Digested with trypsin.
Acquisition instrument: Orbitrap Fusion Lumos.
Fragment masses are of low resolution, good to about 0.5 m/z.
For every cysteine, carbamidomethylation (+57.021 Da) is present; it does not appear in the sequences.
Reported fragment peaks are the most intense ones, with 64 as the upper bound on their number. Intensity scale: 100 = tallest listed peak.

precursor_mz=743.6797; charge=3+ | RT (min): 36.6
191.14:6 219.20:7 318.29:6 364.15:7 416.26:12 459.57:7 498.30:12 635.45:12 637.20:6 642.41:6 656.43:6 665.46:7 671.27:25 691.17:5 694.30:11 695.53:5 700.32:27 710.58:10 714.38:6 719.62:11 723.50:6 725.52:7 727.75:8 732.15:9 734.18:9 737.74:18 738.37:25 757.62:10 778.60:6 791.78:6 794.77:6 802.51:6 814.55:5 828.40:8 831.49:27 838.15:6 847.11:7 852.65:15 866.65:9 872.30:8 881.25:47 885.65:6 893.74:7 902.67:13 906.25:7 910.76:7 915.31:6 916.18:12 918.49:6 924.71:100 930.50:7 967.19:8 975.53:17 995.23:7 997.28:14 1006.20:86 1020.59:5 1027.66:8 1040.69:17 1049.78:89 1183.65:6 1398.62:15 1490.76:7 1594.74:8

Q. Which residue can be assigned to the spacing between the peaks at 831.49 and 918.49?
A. A gap of 87.00 fits serine (S), residue mass 87.03.

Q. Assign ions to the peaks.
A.
| m/z | ion |
|---|---|
| 498.30 | y_4+ |
| 635.45 | y_5+ +H |
| 318.29 | y_5++ |
| 831.49 | y_7+ +PV |
| 416.26 | y_7++ |
| 918.49 | y_8+ +S |
| 975.53 | y_9+ +G |
| 1490.76 | y_14+ |
| 852.65 | y_16++ +GR |
| 881.25 | y_17++ +G |
| 924.71 | y_18++ +S |
| 1006.20 | y_19++ +Y |
| 671.27 | y_19+++ |
| 1049.78 | y_20++ +S |
| 219.20 | b_2+ +MS |
| 1020.59 | b_10+ |
| 1183.65 | b_11+ +Y |
| 656.43 | b_13++ +AG |
| 1398.62 | b_14+ +S |
| 1594.74 | b_16+ +PV |
| 866.65 | b_17++ +H |
| 997.28 | y_19-H2O++ |
| 1040.69 | y_20-H2O++ |
| 364.15 | b_3-H2O+ |
| 191.14 | a_2+ |
| 737.74 | precursor-H2O+++ |

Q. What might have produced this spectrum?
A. MSYSGGRPPSYAGSPVHHGER
Confidence: 99%

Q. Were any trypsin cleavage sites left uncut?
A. No missed sites.

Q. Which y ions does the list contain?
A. y4, y5, y7, y8, y9, y14, y16, y17, y18, y19 and y20.

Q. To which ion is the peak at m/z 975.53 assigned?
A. The peak at m/z 975.53 comes from y_9+, that is, the last 9 residues (GSPVHHGER), charge 1+.

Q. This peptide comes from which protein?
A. SRC kinase signaling inhibitor 1 isoform X1 (SRCIN1, A0A6J0SXU0), residues 301 to 321.